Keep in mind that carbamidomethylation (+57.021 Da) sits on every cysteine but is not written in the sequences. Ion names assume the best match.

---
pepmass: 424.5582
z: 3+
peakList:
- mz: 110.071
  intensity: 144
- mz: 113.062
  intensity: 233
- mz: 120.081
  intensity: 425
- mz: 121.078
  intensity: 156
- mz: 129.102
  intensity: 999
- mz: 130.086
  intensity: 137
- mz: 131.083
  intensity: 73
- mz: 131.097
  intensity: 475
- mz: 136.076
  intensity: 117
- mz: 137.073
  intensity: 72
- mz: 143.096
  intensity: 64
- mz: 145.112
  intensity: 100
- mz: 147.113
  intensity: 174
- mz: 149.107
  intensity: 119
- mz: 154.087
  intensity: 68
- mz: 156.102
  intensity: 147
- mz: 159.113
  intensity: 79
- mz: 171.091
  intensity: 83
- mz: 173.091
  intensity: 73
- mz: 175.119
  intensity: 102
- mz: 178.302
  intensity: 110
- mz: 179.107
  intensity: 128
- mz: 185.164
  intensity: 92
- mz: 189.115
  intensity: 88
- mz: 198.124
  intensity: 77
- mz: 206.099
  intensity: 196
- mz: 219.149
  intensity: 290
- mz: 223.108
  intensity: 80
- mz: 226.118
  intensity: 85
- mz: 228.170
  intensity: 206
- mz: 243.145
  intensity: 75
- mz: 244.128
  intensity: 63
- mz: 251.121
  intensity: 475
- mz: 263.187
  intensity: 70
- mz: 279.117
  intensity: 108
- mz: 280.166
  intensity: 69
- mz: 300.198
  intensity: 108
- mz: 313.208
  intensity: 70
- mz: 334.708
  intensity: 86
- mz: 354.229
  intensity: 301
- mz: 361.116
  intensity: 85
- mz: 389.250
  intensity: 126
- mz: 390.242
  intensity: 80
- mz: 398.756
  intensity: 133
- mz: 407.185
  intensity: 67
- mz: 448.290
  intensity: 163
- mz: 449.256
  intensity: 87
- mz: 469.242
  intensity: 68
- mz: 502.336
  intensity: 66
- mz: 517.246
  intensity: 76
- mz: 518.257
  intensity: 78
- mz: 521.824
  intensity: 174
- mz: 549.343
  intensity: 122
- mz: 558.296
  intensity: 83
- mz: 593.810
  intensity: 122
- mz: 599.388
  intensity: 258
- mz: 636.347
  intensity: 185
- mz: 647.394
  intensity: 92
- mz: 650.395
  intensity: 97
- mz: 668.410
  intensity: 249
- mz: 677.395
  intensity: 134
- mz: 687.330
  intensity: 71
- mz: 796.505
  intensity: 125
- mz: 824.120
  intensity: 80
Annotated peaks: imm. F at 120.081; y1-H2O at 129.102; y1-NH3 at 130.086; y1 at 147.113; a2 at 251.121; b2 at 279.117; y5^2 at 300.198; y6-H3PO4^2 at 334.708; y3 at 389.250; y7-H3PO4^2 at 398.756; y8-H3PO4^2 at 448.290; y4 at 502.336; y9-H3PO4^2 at 521.824; y5 at 599.388; y6-H3PO4 at 668.410; y7-H3PO4 at 796.505
Assignment: MFVKS[+79.9663]PLNKK
Estimated probability: 99%
Share of listed intensity explained: 40%; Bond coverage: 5 of 9; From protein: Protein REDUCED CHLOROPLAST COVERAGE 2 (REC2, F4JKH6); Protein's organism: Arabidopsis thaliana; Neutral mass: 1270.653 Da

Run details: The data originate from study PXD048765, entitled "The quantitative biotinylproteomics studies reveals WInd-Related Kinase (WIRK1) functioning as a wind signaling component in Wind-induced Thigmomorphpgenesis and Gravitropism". The sample derives from Arabidopsis thaliana. Recorded for this sample: material: aerial parts; treatment: wind 4 m/s for 5 min; genotype: MKK1-TurboID transgenic. The measurements were made on Orbitrap Fusion Lumos.